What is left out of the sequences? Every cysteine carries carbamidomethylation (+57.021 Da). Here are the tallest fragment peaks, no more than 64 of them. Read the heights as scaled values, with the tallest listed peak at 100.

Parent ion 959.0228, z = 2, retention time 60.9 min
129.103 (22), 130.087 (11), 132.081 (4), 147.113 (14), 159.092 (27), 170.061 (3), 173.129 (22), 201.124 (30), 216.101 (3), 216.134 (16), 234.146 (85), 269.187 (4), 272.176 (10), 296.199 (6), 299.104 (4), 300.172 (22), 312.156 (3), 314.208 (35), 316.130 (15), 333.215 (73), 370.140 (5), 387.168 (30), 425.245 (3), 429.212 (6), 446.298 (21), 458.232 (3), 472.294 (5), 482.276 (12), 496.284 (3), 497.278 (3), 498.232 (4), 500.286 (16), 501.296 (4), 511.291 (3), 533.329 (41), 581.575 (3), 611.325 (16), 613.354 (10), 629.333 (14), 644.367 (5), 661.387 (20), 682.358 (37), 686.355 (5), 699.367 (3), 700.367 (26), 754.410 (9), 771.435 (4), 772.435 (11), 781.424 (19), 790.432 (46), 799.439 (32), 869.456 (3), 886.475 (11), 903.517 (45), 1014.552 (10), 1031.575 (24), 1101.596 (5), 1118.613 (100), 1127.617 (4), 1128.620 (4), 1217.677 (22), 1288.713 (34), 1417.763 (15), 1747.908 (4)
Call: SLLWEAVSQLEQSIVSK
Assignment confidence: very strong, 99%
Mods: none
Theoretical neutral mass: 1916.0255 Da
Explained intensity: 90%
Bonds covered: 15 of 16
Source protein: Disabled homolog 2-interacting protein (DAB2IP, Q5VWQ8)
Protein's organism: Homo sapiens
Order not shown by the fragments: S1-L2
Interpreted peaks:
mz,ion
1118.613,y10
234.146,y2
333.215,y3
790.432,y7
903.517,y8
533.329,y5
682.358,b6-18
314.208,b3
1288.713,y12
799.439,b7
387.168,internal-WEA
201.124,b2
159.092,imm(W)
700.367,b6
1031.575,y9
129.103,y1-18
173.129,a2
300.172,internal-LW
1217.677,y11
446.298,y4
661.387,y6
781.424,b7-18
500.286,b4
611.325,b5-18
216.134,y2-18
316.130,internal-WE
1417.763,y13
147.113,y1
629.333,b5
482.276,b4-18
886.475,b8
130.087,y1-17
1014.552,y9-17
272.176,internal-LW-28
429.212,internal-LWE
296.199,b3-18
644.367,y6-17
472.294,a4
1128.620,b10+i
1127.617,b10

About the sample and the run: Derived from Homo sapiens. Ion dissociation was performed by HCD.